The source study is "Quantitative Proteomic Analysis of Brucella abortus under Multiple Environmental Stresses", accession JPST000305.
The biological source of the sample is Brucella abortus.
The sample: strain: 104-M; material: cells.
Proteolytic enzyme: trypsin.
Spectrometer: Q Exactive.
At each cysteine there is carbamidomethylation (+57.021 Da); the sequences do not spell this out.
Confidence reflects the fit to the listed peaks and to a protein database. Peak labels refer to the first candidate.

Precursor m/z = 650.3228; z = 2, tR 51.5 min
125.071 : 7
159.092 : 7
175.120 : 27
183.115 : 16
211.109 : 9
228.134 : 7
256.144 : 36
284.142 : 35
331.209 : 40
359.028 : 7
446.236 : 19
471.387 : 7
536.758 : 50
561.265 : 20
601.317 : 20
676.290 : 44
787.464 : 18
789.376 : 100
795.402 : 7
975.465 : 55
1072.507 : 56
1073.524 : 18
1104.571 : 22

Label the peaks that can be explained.
  789.38 y7
  1072.51 y9
  536.76 y9++
  676.29 y6
  331.21 y3
  256.14 internal PW-CO
  284.14 internal PW
  175.12 y1
  561.27 y5
  446.24 y4
  211.11 b2-NH3
  159.09 imm. W
  228.13 b2

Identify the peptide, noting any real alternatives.
LNPWLDDDGVR - firm

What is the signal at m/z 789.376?
The identity of the m/z 789.376 peak is y7: the last 7 residues (LDDDGVR), charge 1+.

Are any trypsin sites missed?
No site was missed.

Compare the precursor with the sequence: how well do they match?
Calculation gives m/z 650.3200, hence an error of +4.3 ppm.